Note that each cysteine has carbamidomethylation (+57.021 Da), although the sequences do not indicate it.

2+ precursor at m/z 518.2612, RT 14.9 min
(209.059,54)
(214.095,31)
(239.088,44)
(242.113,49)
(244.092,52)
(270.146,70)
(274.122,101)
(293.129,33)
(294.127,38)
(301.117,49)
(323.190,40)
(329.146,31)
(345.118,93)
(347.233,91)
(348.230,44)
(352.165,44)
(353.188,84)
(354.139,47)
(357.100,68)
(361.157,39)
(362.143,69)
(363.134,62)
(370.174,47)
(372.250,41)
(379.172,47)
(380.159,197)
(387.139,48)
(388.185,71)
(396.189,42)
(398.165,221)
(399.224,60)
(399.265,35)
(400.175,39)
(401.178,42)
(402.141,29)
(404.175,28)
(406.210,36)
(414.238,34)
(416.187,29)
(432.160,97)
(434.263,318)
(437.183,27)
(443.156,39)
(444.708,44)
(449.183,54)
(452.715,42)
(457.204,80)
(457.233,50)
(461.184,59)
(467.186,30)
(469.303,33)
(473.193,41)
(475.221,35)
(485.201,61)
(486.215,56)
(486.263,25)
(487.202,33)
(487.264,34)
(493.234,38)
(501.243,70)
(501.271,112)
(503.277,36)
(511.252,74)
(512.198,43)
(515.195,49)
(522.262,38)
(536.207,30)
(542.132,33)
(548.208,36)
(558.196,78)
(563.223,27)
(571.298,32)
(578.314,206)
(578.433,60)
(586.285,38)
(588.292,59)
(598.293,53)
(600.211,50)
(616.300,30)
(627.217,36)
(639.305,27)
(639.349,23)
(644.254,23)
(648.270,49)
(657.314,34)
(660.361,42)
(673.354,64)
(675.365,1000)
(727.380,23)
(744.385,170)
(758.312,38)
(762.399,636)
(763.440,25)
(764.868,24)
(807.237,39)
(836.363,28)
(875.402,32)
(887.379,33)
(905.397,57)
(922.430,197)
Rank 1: LCSPGSSSIK
P(correct): 99%
Mods: only the fixed ones; Precursor error: +1.2 ppm; Explained intensity: 42%; Bond coverage: 6 of 9; Neutral mass: 1034.508 Da; Residues whose order the peaks leave open: G5-S6, S8-K10
Annotated peaks:
y3: 347.233
y4: 434.263
y6: 578.314
y7: 675.365
y8: 762.399
y9: 922.430
b2: 274.122
b3: 361.157
y5-H2O: 503.277
y8-H2O: 744.385
y9-NH3: 905.397
y9-H2O 2+: 452.715
b8-H2O: 758.312
int(SPG): 242.113
int(SPGS): 329.146
int(CSPG): 402.141

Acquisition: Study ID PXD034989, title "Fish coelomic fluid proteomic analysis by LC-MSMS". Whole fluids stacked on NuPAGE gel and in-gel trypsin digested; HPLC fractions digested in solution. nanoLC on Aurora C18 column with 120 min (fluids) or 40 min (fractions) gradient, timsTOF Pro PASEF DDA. The proteins had been digested by trypsin. The data come from timsTOF Pro.